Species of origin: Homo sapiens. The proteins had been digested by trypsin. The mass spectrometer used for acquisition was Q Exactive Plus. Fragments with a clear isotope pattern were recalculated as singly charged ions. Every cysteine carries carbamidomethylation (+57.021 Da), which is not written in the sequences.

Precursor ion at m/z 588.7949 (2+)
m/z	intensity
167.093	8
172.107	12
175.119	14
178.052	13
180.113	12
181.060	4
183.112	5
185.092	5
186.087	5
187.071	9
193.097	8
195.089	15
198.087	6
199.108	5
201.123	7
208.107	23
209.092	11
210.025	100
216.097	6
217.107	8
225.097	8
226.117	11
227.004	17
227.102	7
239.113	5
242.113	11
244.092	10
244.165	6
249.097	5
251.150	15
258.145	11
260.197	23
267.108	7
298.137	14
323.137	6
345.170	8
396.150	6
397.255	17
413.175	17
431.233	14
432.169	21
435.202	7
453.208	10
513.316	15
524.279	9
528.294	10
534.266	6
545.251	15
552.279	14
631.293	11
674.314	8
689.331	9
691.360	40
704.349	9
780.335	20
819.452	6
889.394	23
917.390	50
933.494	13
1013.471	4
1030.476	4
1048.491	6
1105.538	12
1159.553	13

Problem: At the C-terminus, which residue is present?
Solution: Lysine (K)

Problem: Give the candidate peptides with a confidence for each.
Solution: AGDNKYMHLK
Probability correct: 99%

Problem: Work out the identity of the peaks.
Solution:
mz,ion
917.390,b8+
691.360,y5+
889.394,a8+
260.197,y2+
432.169,int(YMH)
780.335,b7+
397.255,y3+
545.251,int(YMHL)
933.494,y7+
1105.538,y9+
244.092,b3+
528.294,y4+
819.452,y6+
216.097,a3+
1030.476,b9+